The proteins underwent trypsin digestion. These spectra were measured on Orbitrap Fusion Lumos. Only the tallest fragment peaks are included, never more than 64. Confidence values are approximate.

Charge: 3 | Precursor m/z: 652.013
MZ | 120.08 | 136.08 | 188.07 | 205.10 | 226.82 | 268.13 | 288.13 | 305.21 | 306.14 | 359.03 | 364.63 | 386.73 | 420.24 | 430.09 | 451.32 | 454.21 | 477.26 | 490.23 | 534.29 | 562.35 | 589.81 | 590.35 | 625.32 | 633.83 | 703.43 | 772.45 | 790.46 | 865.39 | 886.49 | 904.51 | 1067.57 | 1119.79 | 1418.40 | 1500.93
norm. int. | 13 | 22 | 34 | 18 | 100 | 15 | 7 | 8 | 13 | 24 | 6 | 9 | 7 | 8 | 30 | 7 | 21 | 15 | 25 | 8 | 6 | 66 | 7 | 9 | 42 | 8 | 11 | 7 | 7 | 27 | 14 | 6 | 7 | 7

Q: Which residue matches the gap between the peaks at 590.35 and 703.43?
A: Difference 113.08, in line with leucine or isoleucine (L/I) (residue mass 113.08).

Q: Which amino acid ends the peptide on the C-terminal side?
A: Tryptophan, symbol W.

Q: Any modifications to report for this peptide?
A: Yes, specifically a TMTpro tag on the N-terminus.

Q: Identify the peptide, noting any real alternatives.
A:
#1 (tmtpro)-DGIISNYQAVVPSTW 0.99

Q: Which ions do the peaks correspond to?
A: immonium Y (136.08) | y1 (205.10) | y2-H2O (288.13) | whole tag (305.21) | y2 (306.14) | b1 (420.24) | b2 (477.26) | y4 (490.23) | a3 (562.35) | b3 (590.35) | b4 (703.43) | b5-H2O (772.45) | b5 (790.46) | b6-H2O (886.49) | b6 (904.51) | b7 (1067.57)

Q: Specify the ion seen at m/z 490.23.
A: For m/z 490.23, the assignment is y4: the last 4 residues (PSTW), charge 1+.

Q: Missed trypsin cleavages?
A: None present.